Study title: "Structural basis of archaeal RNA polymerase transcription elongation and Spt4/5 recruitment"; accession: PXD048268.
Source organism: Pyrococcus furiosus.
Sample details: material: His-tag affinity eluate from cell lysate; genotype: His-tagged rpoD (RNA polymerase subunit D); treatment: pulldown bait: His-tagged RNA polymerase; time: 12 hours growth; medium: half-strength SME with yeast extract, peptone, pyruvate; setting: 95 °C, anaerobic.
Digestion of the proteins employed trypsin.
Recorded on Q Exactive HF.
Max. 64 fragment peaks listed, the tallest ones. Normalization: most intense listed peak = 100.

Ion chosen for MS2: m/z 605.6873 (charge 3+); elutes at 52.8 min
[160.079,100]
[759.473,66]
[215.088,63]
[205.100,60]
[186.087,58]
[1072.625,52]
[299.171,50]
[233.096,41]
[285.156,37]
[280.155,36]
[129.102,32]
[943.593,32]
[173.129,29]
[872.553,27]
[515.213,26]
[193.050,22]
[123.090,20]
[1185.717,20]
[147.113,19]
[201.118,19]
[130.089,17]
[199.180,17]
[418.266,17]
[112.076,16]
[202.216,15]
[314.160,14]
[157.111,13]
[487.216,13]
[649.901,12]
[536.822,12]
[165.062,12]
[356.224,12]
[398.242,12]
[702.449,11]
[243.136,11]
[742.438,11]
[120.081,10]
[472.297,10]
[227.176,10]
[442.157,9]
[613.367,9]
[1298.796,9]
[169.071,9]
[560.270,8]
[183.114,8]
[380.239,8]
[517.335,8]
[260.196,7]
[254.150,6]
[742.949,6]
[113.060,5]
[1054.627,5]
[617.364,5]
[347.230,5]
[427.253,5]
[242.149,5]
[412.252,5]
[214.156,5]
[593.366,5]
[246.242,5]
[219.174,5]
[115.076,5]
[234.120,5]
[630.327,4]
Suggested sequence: MTVGQLIEAIGGKVASLK (prob. 99%)
Modified residues: none
Chemical formula: C80H143N21O24S
Explained intensity: 61%
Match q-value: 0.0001
Taxon: Pyrococcus furiosus
Residues the ladder does not order: M1-T2, G4-Q5, G12-K13
Assigned peaks: 129.102 -> y1-H2O, 147.113 -> y1, 186.087 -> internal-GQ, 199.180 -> internal-LI-CO, 205.100 -> a2, 214.156 -> internal-QL-CO, 215.088 -> b2-H2O, 227.176 -> internal-LI, 233.096 -> b2, 242.149 -> internal-QL, 260.196 -> y2, 285.156 -> internal-VGQ, 299.171 -> internal-GQL, 347.230 -> y3, 380.239 -> y8++, 398.242 -> internal-VGQL, 412.252 -> internal-GQLI, 418.266 -> y4, 427.253 -> internal-LIEA, 472.297 -> y10++, 517.335 -> y5, 536.822 -> y11++, 593.366 -> y12++, 630.327 -> b6, 649.901 -> y13++, 702.449 -> y7, 742.438 -> y15++, 759.473 -> y8, 872.553 -> y9, 943.593 -> y10, 1054.627 -> y11-H2O, 1072.625 -> y11, 1185.717 -> y12, 1298.796 -> y13